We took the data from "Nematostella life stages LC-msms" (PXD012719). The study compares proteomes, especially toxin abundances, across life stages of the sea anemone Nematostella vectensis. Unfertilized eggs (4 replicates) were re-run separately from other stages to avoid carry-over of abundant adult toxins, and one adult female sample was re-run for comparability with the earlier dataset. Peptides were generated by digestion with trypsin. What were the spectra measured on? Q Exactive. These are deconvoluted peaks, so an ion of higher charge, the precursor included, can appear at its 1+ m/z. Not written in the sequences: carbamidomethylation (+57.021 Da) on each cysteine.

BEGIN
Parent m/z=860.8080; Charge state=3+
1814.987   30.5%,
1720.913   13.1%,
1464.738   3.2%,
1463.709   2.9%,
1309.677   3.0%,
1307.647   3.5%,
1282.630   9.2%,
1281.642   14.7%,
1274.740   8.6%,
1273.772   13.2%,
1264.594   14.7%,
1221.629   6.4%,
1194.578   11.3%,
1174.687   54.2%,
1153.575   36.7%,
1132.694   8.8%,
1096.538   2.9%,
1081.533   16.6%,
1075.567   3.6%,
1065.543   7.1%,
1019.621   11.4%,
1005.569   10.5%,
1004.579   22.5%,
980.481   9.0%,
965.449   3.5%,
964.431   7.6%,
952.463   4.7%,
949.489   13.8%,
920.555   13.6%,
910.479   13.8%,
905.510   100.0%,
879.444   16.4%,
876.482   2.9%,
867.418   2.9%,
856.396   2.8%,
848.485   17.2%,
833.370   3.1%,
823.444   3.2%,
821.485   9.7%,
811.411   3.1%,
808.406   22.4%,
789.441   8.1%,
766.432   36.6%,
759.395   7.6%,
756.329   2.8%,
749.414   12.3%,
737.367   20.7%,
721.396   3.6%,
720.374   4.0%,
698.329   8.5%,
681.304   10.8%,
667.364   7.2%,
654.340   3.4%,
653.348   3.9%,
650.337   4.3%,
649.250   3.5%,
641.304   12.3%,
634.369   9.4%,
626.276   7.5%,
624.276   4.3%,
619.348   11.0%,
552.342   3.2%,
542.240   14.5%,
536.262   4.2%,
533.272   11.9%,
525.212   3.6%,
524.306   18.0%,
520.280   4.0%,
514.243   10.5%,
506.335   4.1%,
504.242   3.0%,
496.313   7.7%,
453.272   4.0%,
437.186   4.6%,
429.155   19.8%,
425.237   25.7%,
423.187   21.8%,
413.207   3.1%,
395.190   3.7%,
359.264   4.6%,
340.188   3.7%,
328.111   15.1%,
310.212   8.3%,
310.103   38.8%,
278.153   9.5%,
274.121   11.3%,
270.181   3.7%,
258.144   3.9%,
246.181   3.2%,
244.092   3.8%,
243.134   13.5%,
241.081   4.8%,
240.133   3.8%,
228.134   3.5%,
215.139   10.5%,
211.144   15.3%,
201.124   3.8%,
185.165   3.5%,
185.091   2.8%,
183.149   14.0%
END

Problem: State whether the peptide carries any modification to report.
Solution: None.

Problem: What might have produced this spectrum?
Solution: IEPIVDVPCGNIVGLVGVDQFLVK
Assignment confidence: 0.99

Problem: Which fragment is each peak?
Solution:
215.139 → a2
243.134 → b2
246.181 → y2
270.181 → internal IVG
310.212 → internal PIV
340.188 → b3
359.264 → y3
425.237 → internal PIVD
429.155 → internal PCGN
453.272 → b4
504.242 → internal DQFL
506.335 → y4
524.306 → internal PIVDV
542.240 → internal PCGNI
552.342 → b5
641.304 → internal PCGNIV
667.364 → b6
749.414 → y6
766.432 → b7
848.485 → y7
905.510 → y8
1004.579 → y9
1174.687 → y11
1194.578 → b11
1273.772 → y12
1307.647 → b12
1814.987 → y17

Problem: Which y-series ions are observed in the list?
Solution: y2, y3, y4, y6, y7, y8, y9, y11, y12 and y17.

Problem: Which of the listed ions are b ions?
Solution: b2, b3, b4, b5, b6, b7, b11 and b12.

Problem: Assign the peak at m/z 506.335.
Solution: That's y4 at m/z 506.335, in other words the last 4 residues (FLVK), charge 1+.